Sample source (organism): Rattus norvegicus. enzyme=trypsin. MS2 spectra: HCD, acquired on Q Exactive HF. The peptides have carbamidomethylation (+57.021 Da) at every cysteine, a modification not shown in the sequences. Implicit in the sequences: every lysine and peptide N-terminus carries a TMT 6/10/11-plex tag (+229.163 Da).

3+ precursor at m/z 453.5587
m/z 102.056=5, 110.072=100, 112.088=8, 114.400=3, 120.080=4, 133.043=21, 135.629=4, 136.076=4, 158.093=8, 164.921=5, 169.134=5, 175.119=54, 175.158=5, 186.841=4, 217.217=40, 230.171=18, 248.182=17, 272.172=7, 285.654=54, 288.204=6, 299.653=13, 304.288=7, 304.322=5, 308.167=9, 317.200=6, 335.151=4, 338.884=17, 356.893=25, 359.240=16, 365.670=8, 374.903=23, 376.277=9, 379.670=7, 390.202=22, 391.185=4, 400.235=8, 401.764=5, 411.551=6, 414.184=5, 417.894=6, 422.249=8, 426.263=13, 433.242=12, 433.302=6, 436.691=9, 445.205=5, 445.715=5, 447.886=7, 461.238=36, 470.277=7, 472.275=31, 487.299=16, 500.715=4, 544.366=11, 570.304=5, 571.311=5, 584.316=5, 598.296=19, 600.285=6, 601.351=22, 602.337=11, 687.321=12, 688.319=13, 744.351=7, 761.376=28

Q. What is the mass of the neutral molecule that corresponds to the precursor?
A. 1357.654 Da = 3 × (m/z − 1.00728).

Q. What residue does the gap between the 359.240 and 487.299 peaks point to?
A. The two peaks differ by 128.059; this matches glutamine (Q), residue mass 128.059.

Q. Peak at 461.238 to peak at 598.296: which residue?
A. Gap of 137.058 observed, consistent with residue mass 137.059 for histidine (H).

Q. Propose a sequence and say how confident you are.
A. CAHCNQAIR
Estimated probability: 99%

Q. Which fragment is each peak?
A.
ion	m/z
y1	175.119
y2	288.204
y3	359.240
y4	487.299
y5	601.351
y6	761.376
b1	390.202
b2	461.238
b3	598.296
b3 2+	299.653
b4 2+	379.670
b5 2+	436.691
b6 2+	500.715
y1-NH3	158.093
y4-NH3	470.277
y5-NH3	584.316
y6-NH3	744.351
a2	433.242
a3	570.304
prec-NH3 3+	447.886
Imm-H	110.072
Imm-R-NH3	112.088
Imm-C(cam)	133.043
whole tag	230.171